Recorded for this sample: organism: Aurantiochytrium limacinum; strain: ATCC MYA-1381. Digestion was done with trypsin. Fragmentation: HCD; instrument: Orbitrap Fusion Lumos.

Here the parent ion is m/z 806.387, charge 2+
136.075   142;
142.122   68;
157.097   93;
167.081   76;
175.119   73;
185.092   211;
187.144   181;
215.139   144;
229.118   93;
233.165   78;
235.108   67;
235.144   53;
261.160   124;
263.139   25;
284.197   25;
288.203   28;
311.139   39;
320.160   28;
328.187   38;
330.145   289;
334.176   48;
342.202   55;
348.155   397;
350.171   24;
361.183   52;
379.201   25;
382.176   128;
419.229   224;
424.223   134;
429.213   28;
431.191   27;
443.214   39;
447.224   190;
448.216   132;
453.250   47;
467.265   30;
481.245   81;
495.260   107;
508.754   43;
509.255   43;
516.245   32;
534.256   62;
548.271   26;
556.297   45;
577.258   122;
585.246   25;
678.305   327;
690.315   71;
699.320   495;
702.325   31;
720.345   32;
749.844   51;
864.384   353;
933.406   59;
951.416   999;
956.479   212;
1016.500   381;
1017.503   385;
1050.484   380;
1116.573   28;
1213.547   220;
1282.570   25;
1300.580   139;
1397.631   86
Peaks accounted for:
| m/z | ion |
|---|---|
| 175.119 | y1 +R |
| 361.183 | y3 +GE |
| 448.216 | y4 +S |
| 577.258 | y5 +E |
| 678.305 | y6 +T |
| 864.384 | y7 +W |
| 951.416 | y8 +S |
| 1050.484 | y9 +V |
| 1213.547 | y10 +Y |
| 1300.580 | y11 +S |
| 1397.631 | y12 +P |
| 699.320 | y12²⁺ |
| 749.844 | y13²⁺ +T |
| 215.139 | b2 +IT |
| 431.191 | y4-NH3 |
| 933.406 | y8-H2O |
| 1282.570 | y11-H2O |
| 690.315 | y12-H2O²⁺ |
| 1017.503 | b9-H2O |
| 187.144 | a2 |
| 284.197 | a3 |
| 157.097 | int. PS-CO |
| 167.081 | int. PS-H2O |
| 185.092 | int. PS |
| 235.144 | int. YV-CO |
| 263.139 | int. YV |
| 330.145 | int. PSY-H2O |
| 348.155 | int. PSY |
| 350.171 | int. SYV |
| 447.224 | int. PSYV |
| 534.256 | int. PSYVS |
| 136.075 | imm. Y |
Proposed peptides:
  ITPSYVSWTESGER (0.99)
Modifications: none
Neutral mass: 1610.759 Da